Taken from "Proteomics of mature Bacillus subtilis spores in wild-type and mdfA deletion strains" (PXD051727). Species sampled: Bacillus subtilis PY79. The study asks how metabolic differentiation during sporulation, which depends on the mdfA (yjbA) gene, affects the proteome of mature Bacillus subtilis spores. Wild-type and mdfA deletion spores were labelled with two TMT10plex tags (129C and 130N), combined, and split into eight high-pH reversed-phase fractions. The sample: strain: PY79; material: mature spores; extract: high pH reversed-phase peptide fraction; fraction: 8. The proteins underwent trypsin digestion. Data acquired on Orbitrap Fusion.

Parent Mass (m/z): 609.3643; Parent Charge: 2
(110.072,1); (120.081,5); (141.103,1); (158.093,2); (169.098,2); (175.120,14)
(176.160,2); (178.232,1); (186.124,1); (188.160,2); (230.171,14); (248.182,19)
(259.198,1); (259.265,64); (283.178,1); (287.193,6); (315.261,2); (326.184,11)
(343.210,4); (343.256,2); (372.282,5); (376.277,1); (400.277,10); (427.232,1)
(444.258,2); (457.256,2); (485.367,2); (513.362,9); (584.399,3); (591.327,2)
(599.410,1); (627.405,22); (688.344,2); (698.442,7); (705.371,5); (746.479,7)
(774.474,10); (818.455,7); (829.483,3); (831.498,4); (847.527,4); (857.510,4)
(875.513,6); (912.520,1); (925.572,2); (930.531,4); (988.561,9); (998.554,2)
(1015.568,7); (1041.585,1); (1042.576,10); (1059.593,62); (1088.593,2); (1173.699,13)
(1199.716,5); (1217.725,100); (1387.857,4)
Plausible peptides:
1. [+229.1629]-GILNFTPAR [0.99]
Mods: a TMT 6/10/11-plex tag on the N-terminus; Calculated monoisotopic mass: 1216.7131 Da; Precursor error: +0.8 ppm; Explained intensity: 50%; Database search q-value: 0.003; Residues the ladder does not order: P7-A8
What each peak is: 1217.73 = parent; 627.41 = b4; 230.17 = cleaved tag; 175.12 = y1; 326.18 = y3-17; 774.47 = b5; 400.28 = b2; 513.36 = b3; 746.48 = a5; 818.46 = y7; 287.19 = b1; 372.28 = a2; 705.37 = y6; 120.08 = immonium F; 343.21 = y3; 857.51 = b6-18; 485.37 = a3; 591.33 = y5; 158.09 = y1-17; 688.34 = y6-17; 444.26 = y4; 599.41 = a4; 427.23 = y4-17; 259.20 = a1